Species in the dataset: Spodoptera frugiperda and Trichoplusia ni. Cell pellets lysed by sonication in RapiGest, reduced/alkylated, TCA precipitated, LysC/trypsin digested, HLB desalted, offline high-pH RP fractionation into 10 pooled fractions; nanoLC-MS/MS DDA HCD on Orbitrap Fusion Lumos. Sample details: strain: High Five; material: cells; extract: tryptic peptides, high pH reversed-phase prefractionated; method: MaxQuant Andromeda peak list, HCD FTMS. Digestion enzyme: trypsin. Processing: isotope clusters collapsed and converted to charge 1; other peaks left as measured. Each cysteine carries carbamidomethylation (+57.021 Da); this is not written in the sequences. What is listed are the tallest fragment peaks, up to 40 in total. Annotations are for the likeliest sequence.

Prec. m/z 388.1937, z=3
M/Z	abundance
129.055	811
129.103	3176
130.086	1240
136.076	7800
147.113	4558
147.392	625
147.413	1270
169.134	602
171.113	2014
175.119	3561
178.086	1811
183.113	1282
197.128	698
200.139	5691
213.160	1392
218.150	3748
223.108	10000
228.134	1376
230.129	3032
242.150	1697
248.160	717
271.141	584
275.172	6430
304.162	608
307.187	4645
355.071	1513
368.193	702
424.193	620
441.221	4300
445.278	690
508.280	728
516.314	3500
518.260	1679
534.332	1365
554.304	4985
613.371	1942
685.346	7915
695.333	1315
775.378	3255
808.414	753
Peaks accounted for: 175.119 (y1 +R), 304.162 (y2 +E), 441.221 (y3 +H), 554.304 (y4 +I), 685.346 (y5 +M), 424.193 (y3-17), 223.108 (a2), 136.076 (Imm-Y)
What it could be:
  SYNLMIHER, 99%
PTMs: none | Elemental formula: C50H79N15O15S | Precursor error: -0.7 ppm | Share of listed intensity explained: 38% | Bond coverage: 5 of 8 | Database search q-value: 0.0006 | Stretches of unproven order: S1-L4